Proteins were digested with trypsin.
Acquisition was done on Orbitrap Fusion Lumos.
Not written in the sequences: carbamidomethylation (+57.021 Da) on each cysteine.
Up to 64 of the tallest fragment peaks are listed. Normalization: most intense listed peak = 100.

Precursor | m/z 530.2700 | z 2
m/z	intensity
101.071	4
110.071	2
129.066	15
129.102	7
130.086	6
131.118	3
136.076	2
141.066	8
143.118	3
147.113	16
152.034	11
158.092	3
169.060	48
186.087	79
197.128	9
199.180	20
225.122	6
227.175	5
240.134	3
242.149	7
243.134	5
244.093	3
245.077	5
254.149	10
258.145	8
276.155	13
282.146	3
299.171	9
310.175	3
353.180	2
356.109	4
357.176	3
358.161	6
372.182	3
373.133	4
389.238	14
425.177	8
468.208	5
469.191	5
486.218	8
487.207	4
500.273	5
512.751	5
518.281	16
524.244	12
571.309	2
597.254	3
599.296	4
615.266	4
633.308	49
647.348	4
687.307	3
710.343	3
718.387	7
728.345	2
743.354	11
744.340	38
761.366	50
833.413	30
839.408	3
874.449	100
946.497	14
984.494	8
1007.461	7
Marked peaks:
- 101.071: Imm-Q
- 129.102: y1-H2O
- 130.086: y1-NH3
- 147.113: y1
- 158.092: a2
- 169.060: b2-NH3
- 186.087: b2
- 225.122: int EL-H2O
- 242.149: int QL
- 243.134: int EL
- 244.093: int QD
- 245.077: int DE
- 258.145: y2-H2O
- 276.155: y2
- 282.146: b3-NH3
- 299.171: b3
- 357.176: int LQD
- 358.161: int DEL
- 372.182: y6-H2O++
- 373.133: int QDE
- 389.238: y3
- 486.218: int LQDE
- 500.273: y4-H2O
- 518.281: y4
- 524.244: b5-H2O
- 633.308: y5
- 743.354: y6-H2O
- 744.340: y6-NH3
- 761.366: y6
- 874.449: y7
- 984.494: y8-H2O
Shortlist:
1. GQLQDELEK [99%]
Modifications: none
Calculated monoisotopic mass: 1058.5244 Da
Intensity explained: 72%
Bonds covered: 7 of 8
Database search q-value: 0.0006